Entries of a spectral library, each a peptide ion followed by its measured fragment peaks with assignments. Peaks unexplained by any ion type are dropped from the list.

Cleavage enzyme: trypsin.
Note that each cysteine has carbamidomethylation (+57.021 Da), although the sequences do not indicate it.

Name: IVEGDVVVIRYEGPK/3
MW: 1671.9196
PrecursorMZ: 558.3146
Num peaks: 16
129.10 100 y1-H2O
130.09 17 y1-NH3
136.08 59 Y immonium
147.11 30 y1
185.16 66 a2
213.16 25 b2
244.16 9 y2
301.19 16 y3
580.34 22 y10++
666.37 19 y12++
721.88 14 y13-H2O++
730.89 70 y13++
780.42 27 y14++
862.47 9 y7
961.55 16 y8
1060.61 15 y9
Match probability: 99%

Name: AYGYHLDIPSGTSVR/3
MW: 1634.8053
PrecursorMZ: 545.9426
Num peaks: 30
136.08 88 Y immonium
157.10 9 int PS-CO
175.12 26 y1
185.09 16 int PS
201.12 16 int LD-CO
207.11 69 a2
229.12 9 int LD
235.11 13 b2
251.15 9 int HL
352.19 65 y7++
358.15 19 int GYH
361.22 9 y3
366.18 14 int HLD
462.27 8 y4
471.23 5 int GYHL
519.29 45 y5
588.30 10 y6-H2O
589.29 5 y6-NH3
592.25 10 b5
606.32 100 y6
664.33 13 y12-NH3++
685.36 27 y7-H2O
701.36 9 y13++
703.37 88 y7
816.45 11 y8
820.36 71 b7
905.45 13 a8
931.48 12 y9
933.45 43 b8
1044.56 10 y10
Match probability: 99%

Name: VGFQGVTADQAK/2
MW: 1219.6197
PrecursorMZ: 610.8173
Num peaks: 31
101.07 19 Q immonium
120.08 100 F immonium
129.10 20 a2
130.09 4 y1-NH3
147.11 13 y1
157.10 12 b2
177.10 13 int GF-CO
186.09 7 int QG
205.10 9 int GF
218.15 7 y2
276.13 25 int FQ
285.16 4 int QGV
304.17 12 b3
328.20 4 y3-H2O
329.18 6 y3-NH3
333.15 11 int GFQ
346.21 9 y3
404.23 5 a4
432.22 5 b4
450.23 15 y9-H2O++
459.24 6 y9++
461.24 16 y4
489.24 5 b5
515.25 2 y5-NH3
532.27 15 y5
633.32 48 y6
789.41 88 y8
900.44 25 y9-NH3
917.47 12 y9
1064.53 4 y10
1121.55 11 y11
Match probability: 99%

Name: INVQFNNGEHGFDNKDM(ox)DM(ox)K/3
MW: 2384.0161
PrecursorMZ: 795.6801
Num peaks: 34
186.12 11 int NV-CO
200.14 8 a2
211.11 16 b2-NH3
214.12 5 int NV
228.13 100 b2
230.15 4 y2-CH4SO
294.15 22 y2
327.20 21 b3
342.18 4 int NVQ
492.21 4 y4-CH4SO
556.21 6 y4
607.24 4 y5-CH4SO
671.24 4 y5
685.27 4 y11++
778.31 5 y13++
835.33 4 y14++
860.35 9 y15-CH4SO++
883.84 5 y15-NH3++
892.35 12 y15++
913.37 7 y7
933.89 25 y16-CH4SO++
956.89 7 y16-H2O++
957.39 10 y16-H2O++ iso1
965.89 32 y16++
997.92 9 y17-CH4SO++
1021.40 19 y17-NH3++
1029.92 16 y17++
1047.45 16 y18-CH4SO++
1070.94 5 y18-NH3++
1079.45 16 y18++
1104.48 7 y19-CH4SO++
1136.48 6 y19++
1168.49 5 y10-CH4SO
1232.50 8 y10
Match probability: 99%